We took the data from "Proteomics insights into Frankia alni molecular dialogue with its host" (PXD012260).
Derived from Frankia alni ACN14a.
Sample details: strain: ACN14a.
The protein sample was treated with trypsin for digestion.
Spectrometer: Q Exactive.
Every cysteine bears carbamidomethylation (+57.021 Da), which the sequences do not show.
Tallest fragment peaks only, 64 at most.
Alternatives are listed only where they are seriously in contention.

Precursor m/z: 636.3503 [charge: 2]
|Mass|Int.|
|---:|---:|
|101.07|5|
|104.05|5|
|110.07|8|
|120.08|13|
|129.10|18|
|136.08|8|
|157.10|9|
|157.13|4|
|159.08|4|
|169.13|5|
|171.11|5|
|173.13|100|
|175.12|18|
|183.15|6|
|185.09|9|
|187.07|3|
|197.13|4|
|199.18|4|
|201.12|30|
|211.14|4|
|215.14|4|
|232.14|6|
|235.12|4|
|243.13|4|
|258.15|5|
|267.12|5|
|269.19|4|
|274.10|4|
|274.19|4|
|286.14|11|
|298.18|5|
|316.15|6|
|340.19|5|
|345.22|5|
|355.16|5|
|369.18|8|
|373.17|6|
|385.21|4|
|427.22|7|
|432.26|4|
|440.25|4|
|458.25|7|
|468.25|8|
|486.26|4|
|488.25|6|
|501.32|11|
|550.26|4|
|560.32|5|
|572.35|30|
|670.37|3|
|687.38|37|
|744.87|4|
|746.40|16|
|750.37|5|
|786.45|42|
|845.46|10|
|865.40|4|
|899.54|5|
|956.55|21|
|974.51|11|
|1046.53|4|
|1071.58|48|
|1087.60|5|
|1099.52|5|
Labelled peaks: 175.12 (y1 +R), 232.14 (y2 +G), 345.22 (y3 +L), 501.32 (y5 +GV), 572.35 (y6 +A), 687.38 (y7 +D), 786.45 (y8 +V), 899.54 (y9 +L), 956.55 (y10 +G), 1071.58 (y11 +D), 201.12 (b2 +TV), 316.15 (b3 +D), 373.17 (b4 +G), 486.26 (b5 +L), 385.21 (y8-NH3++), 355.16 (b4-H2O), 468.25 (b5-H2O), 173.13 (a2), 129.10 (int GV-CO), 157.10 (int GV), 159.08 (int DA-CO), 171.11 (int GL), 187.07 (int DA), 286.14 (int DGL)
Top candidate: TVDGLVDAGVLGR
Assignment confidence: 99%
Close rivals: none close
Precursor error: -1.6 ppm
Explained intensity: 65%
Bonds covered: 10 of 12